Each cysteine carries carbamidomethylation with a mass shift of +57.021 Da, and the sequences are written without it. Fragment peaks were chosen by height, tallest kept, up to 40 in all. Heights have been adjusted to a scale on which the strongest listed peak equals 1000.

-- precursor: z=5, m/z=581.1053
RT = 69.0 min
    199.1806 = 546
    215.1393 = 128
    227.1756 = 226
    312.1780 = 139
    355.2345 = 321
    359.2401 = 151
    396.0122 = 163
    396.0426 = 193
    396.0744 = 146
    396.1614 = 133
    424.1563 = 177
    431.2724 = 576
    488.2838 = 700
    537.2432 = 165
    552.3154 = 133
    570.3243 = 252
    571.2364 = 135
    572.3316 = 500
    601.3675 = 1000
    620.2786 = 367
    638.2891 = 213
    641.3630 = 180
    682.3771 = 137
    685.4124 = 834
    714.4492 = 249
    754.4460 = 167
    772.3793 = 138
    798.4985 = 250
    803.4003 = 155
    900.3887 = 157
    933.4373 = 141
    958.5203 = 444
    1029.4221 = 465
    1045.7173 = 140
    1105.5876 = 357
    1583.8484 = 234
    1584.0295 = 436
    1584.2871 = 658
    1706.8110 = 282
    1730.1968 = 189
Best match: LAGLSGALAVIASAYGAHGFRDEQDKQR [0.90]
Modified residues: none; Formula: C126H201N39O40; Calculated mass: 2900.4893 Da; Precursor mass error: +0.3 ppm; Share of listed intensity explained: 17%; Backbone bonds with an ion: 7 of 27; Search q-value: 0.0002; From protein: Transmembrane protein 256 homolog (G4VS51); Residues: 41-68; Neutral mass: 2900.490 Da; Residues the ladder does not order: L1-L4, S5-A7, L8-A9, V10-A14, G16-D22, E23-D25, K26-R28
Peaks accounted for: 355.2345 = b_4, 431.2724 = y_3, 552.3154 = b_7-H2O, 570.3243 = b_7, 754.4460 = b_9, 772.3793 = y_13++, 803.4003 = y_6, 1706.8110 = y_14

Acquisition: Organism of origin: Schistosoma mansoni. Sample details: material: esophageal fragment; time: adult, 45 days after mouse infection. The protein sample was treated with trypsin for digestion.